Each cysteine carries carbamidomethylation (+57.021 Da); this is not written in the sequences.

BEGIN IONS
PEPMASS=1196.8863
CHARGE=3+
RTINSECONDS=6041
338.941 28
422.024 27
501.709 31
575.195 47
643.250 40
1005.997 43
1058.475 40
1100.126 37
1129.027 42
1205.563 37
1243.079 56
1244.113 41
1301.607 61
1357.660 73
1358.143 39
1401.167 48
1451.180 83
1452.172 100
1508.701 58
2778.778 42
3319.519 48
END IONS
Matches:
  ENSDEITSLDEVMDAVGEHLQASVENLCEVGAK [60%]
Neutral mass: 3587.637 Da
Annotation: 575.195 b(5); 1005.997 y(19)^2+; 1129.027 y(21)^2+; 1205.563 y(11); 1243.079 y(23)^2+; 1451.180 y(27)^2+

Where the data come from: The protein sample was treated with trypsin for digestion. Fragmentation was carried out by HCD.